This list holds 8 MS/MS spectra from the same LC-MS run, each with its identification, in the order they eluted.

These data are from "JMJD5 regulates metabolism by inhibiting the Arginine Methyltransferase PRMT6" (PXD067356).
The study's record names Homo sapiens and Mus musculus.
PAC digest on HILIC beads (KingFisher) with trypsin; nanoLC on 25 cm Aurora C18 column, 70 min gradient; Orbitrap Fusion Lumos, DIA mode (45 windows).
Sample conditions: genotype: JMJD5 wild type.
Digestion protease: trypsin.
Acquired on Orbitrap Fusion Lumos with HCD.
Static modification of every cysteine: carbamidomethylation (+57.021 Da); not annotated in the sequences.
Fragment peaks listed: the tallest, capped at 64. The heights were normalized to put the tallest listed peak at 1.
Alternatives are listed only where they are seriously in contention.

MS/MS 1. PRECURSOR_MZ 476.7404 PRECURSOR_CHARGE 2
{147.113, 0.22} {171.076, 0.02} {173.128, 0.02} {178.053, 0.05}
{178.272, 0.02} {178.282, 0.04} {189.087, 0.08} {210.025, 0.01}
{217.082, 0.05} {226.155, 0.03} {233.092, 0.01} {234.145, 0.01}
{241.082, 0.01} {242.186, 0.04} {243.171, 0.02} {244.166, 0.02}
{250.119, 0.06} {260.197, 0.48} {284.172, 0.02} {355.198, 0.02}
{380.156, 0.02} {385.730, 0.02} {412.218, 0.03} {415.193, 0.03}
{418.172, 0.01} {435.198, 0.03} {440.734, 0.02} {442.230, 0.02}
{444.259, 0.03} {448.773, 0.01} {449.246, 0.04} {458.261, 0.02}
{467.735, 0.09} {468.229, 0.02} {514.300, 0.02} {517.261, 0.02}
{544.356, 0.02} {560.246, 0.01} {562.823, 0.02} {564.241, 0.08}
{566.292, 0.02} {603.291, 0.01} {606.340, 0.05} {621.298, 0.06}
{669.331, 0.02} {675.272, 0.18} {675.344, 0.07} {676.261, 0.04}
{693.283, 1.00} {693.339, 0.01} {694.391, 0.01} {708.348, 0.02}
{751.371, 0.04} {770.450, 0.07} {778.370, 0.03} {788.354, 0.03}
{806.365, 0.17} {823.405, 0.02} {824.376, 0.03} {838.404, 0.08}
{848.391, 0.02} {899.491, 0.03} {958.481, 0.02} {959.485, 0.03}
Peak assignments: y1 at 147.113 | b2-H2O at 241.082 | y2-H2O at 242.186 | y2-NH3 at 243.171 | y2 at 260.197 | y6++ at 412.218 | b3 at 415.193 | internal RYD at 435.198 | precursor-H2O++ at 467.735 | precursor-NH3++ at 468.229 | b4-H2O at 560.246 | internal ERYD at 564.241 | b5-H2O at 675.272 | b5-NH3 at 676.261 | b5 at 693.283 | y5 at 694.391 | a6 at 778.370 | b6-H2O at 788.354 | b6 at 806.365
Peptide call: EERYDLK [firm, 98%]
Formula: C41H65N11O15
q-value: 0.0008
Precursor neutral mass: 951.466 Da

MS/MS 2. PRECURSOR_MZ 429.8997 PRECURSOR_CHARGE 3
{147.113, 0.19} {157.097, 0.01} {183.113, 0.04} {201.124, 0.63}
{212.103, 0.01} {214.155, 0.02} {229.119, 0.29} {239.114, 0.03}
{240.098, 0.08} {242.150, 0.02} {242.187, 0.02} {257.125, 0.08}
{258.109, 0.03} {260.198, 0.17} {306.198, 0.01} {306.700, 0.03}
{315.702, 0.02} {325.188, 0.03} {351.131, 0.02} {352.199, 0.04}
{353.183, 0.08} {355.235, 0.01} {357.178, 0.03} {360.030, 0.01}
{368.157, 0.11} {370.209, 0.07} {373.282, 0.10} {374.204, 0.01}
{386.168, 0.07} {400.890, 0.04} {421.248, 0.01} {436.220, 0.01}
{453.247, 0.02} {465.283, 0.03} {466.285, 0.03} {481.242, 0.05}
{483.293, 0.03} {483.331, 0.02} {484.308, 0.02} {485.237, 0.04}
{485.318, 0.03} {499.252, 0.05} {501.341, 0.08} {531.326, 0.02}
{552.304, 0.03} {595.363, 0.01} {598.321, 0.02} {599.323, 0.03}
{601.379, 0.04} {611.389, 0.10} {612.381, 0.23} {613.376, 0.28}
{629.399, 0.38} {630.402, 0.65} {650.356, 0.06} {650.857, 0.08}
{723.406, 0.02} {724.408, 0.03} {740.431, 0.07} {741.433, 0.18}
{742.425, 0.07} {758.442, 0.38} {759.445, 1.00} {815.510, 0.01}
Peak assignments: y1 at 147.113 | a2 at 157.097 | y2-H2O at 242.187 | y2 at 260.198 | y11+++ at 400.890 | y10++ at 552.304 | y6 at 601.379 | y8 at 815.510
Peptide call: SPCQTLGGRALK [good, 90%]
Formula: C53H94N18O17S
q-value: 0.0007
Precursor neutral mass: 1286.677 Da
Likely co-fragmented peptide: VEQQILK (2+, m/z 429.26): b2 at 229.119 | b3 at 357.178 | y3 at 373.282 | b4 at 485.237 | y4 at 501.341 | b5 at 598.321 | y5 at 629.399 | y6 at 758.442

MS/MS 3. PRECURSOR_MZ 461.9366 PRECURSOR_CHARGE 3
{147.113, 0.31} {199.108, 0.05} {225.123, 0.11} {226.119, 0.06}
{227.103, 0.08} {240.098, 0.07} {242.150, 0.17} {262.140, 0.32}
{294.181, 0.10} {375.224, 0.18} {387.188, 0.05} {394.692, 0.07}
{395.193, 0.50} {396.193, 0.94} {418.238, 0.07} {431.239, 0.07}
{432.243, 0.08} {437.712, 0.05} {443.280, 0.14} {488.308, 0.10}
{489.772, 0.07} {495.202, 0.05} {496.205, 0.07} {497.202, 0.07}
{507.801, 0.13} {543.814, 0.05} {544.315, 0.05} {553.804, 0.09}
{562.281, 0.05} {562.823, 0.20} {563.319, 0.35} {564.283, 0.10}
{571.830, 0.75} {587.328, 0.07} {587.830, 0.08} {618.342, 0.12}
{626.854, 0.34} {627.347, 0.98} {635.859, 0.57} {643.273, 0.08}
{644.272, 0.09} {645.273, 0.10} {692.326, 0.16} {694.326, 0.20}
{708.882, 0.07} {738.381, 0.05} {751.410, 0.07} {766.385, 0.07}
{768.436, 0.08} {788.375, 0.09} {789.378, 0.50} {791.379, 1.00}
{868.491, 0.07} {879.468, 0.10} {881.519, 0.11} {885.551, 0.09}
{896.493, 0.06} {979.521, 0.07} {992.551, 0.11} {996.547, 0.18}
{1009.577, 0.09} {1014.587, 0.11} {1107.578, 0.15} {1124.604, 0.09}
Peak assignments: y1 at 147.113 | b2-NH3 at 225.123 | b2 at 242.150 | y2 at 262.140 | y3 at 375.224 | y7++ at 443.280 | y4 at 488.308 | y8++ at 507.801 | y9-H2O++ at 562.823 | y9-NH3++ at 563.319 | y9++ at 571.830 | y10-H2O++ at 626.854 | y10-NH3++ at 627.347 | y10++ at 635.859 | b6-NH3 at 766.385 | b7-NH3 at 879.468 | y7 at 885.551 | b7 at 896.493 | b8-NH3 at 992.551 | b8 at 1009.577 | y8 at 1014.587
Peptide call: IQQEQRILLDK [firm, 99%]
Formula: C60H106N18O19
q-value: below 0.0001
Precursor neutral mass: 1382.788 Da

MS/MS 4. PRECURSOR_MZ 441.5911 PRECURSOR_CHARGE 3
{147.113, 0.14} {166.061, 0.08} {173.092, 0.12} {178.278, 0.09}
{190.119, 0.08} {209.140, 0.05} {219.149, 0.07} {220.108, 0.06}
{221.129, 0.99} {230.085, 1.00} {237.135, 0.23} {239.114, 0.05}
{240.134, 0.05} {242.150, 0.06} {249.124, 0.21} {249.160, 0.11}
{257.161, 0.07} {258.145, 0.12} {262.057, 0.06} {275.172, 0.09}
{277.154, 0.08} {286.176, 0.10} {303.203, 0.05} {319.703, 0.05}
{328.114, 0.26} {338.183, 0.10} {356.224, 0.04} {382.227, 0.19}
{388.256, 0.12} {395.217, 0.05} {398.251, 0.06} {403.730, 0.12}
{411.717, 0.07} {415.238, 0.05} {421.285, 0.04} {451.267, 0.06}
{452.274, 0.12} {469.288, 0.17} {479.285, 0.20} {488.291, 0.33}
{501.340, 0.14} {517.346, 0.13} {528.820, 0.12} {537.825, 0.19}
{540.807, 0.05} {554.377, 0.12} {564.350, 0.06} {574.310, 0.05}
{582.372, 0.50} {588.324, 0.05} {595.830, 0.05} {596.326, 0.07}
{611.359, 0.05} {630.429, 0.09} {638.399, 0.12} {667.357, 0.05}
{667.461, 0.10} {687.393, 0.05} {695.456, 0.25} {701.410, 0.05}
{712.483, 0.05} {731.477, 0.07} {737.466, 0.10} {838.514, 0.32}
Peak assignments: y1 at 147.113 | a2 at 221.129 | b2 at 249.124 | y2-H2O at 257.161 | y2-NH3 at 258.145 | y2 at 275.172 | y5++ at 319.703 | internal VHT at 338.183 | y3 at 388.256 | b7++ at 411.717 | internal TVHL at 451.267 | y8-H2O++ at 479.285 | y8++ at 488.291 | y4 at 501.340 | y9-H2O++ at 528.820 | y9++ at 537.825 | y10++ at 611.359 | y5 at 638.399 | b6-H2O at 667.357 | y6 at 737.466 | y7 at 838.514
Peptide call: TFVHTVHLLQK [firm, 99%]
Formula: C62H99N17O15
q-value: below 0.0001
Precursor neutral mass: 1321.751 Da

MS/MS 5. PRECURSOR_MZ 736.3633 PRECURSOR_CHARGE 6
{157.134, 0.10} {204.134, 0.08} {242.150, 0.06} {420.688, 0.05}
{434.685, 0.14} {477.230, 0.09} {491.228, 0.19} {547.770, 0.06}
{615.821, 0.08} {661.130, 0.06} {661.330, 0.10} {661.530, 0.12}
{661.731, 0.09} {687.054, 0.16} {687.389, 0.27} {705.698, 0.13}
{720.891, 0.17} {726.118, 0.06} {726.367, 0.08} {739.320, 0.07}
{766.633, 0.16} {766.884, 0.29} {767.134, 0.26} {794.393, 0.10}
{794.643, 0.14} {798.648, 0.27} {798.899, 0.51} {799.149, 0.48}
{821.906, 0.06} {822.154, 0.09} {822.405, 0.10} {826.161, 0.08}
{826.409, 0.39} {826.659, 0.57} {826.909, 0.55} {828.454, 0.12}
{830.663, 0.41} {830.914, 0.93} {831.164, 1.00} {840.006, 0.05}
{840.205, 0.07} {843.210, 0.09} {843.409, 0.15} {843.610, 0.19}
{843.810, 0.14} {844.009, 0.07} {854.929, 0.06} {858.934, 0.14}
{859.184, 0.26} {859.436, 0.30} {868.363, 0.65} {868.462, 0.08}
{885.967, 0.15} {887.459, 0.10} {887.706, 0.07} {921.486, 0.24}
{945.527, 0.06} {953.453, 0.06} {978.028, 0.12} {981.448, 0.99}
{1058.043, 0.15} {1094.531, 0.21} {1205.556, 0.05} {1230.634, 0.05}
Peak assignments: a2 at 157.134 | y2 at 204.134 | b7++ at 434.685 | b8++ at 491.228 | b9++ at 547.770 | y11++ at 615.821 | y19+++ at 705.698 | y13++ at 720.891 | b6 at 739.320 | y15++ at 828.454 | b7 at 868.363 | y8 at 868.462 | y16++ at 885.967 | y17++ at 921.486 | a8 at 953.453 | y18++ at 978.028 | b8 at 981.448 | y19++ at 1058.043 | b9 at 1094.531 | b10-NH3 at 1205.556 | y11 at 1230.634
Peptide call: ALQHCEELIQQYNRAEDSICLADSKPLPHQNVTNHVGK [good, 90%]
Formula: C187H298N58O62S2
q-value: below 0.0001
Precursor neutral mass: 4412.136 Da

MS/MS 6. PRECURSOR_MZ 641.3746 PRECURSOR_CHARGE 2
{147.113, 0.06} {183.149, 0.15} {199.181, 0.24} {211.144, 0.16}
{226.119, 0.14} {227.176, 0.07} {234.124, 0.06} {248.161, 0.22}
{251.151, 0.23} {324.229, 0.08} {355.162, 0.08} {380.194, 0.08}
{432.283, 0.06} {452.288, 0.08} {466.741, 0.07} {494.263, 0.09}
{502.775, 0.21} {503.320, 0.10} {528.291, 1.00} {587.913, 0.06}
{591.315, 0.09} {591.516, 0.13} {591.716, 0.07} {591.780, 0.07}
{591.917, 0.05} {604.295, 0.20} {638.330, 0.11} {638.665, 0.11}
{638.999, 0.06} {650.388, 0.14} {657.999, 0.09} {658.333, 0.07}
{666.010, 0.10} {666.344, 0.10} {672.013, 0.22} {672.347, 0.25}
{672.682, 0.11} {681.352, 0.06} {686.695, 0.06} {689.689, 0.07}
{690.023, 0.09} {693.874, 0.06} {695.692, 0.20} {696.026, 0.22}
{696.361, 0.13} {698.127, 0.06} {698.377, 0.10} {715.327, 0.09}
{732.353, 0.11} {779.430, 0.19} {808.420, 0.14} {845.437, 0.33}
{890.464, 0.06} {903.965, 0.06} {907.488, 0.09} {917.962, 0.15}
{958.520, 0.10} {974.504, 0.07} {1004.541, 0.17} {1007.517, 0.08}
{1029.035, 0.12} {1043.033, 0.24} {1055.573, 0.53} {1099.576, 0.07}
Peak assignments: y1 at 147.113 | a2 at 199.181 | b2 at 227.176 | y2 at 248.161 | b3 at 324.229 | internal PLLQ at 452.288 | y10++ at 528.291 | y6 at 604.295 | y7-NH3 at 715.327 | y7 at 732.353 | y8 at 845.437 | y9 at 958.520 | y10 at 1055.573
Peptide call: LIPLLQGPSDTK [firm, 99%]
Formula: C58H100N14O18
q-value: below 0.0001
Precursor neutral mass: 1280.735 Da
Likely co-fragmented peptide: LHEVGHERDSLQRQLNTALPQEFAALTK (5+, m/z 641.14): b2 at 251.151 | b3 at 380.194 | y4 at 432.283 | y5 at 503.320 | y6 at 650.388 | y7 at 779.430 | y8 at 907.488 | y9 at 1004.541

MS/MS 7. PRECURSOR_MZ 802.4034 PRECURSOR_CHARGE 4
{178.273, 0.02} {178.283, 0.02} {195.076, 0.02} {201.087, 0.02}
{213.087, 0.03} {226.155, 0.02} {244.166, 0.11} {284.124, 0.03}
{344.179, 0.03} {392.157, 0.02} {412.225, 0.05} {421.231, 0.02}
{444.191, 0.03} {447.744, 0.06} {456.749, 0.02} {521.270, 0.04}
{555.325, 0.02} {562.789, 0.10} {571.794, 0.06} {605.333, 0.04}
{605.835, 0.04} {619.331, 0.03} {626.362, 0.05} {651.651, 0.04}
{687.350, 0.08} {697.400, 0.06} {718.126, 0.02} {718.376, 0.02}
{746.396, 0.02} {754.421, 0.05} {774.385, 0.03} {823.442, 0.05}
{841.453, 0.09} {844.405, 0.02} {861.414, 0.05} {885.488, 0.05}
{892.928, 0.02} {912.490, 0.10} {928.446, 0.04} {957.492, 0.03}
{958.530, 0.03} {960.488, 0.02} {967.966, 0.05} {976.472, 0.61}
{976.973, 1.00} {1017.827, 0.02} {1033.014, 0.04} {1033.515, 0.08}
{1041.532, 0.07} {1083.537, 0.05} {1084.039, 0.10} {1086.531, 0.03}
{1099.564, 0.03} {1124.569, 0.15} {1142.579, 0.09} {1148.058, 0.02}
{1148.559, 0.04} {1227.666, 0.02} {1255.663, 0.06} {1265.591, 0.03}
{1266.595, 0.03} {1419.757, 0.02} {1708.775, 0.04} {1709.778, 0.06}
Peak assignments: internal AE at 201.087 | y2-H2O at 226.155 | y2 at 244.166 | y6++ at 344.179 | b9-H2O++ at 412.225 | b9++ at 421.231 | internal PSMQ at 444.191 | b10-H2O++ at 447.744 | b10++ at 456.749 | b11++ at 521.270 | b5 at 555.325 | b12-H2O++ at 562.789 | b12++ at 571.794 | b13-H2O++ at 619.331 | b6 at 626.362 | y6 at 687.350 | b7 at 697.400 | b8 at 754.421 | y7 at 774.385 | b9-H2O at 823.442 | b9 at 841.453 | y8 at 861.414 | b10 at 912.490 | y18-NH3++ at 967.966 | y18++ at 976.472 | y18++ M+1 at 976.973 | y19++ at 1033.014 | y19++ M+1 at 1033.515 | b11 at 1041.532 | y20++ at 1083.537 | y20++ M+1 at 1084.039 | b22-NH3++ at 1099.564 | b12-H2O at 1124.569 | b12 at 1142.579 | y21++ at 1148.058 | y21++ M+1 at 1148.559 | a13 at 1227.666 | b13 at 1255.663
Peptide call: DIRGLAAGSAETLPANFRVTSSMSSPSMQPK [good, 90%]
Formula: C135H224N40O46S2
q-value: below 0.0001
Precursor neutral mass: 3205.584 Da

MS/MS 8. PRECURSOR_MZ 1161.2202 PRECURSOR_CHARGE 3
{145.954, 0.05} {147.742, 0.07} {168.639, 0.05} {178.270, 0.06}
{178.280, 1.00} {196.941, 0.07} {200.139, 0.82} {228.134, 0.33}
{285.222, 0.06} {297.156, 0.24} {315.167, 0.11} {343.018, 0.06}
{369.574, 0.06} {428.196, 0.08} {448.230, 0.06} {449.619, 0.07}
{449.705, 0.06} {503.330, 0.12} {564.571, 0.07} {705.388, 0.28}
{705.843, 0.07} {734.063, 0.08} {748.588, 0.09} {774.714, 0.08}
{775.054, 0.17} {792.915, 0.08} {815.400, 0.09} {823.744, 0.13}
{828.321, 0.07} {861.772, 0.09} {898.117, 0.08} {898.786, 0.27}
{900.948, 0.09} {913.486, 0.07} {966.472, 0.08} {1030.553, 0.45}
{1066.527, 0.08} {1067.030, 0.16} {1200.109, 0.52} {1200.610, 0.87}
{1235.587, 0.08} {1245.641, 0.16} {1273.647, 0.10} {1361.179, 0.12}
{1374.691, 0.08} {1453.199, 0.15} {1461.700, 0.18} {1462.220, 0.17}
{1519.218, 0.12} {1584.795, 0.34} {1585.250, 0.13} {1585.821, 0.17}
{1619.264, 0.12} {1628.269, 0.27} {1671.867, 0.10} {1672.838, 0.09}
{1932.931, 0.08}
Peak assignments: a2 at 200.139 | b2 at 228.134 | b3-H2O at 297.156 | b3 at 315.167 | b4-H2O at 428.196 | y4 at 503.330 | y6 at 705.388 | y14++ at 792.915 | y16++ at 900.948 | y17++ at 966.472 | y9 at 1030.553 | y19++ at 1066.527 | y19++ M+1 at 1067.030 | y22++ at 1200.109 | y22++ M+1 at 1200.610 | y11 at 1245.641 | y23++ at 1273.647 | y12 at 1374.691 | y27-NH3++ at 1453.199 | y27++ at 1461.700 | y30-NH3++ at 1619.264 | y15 at 1671.867
Peptide call: NISMNSDSSFPGISIMESPLESQPLDSDRSIK [good, 90%]
Formula: C146H237N39O55S2
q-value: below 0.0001
Precursor neutral mass: 3480.639 Da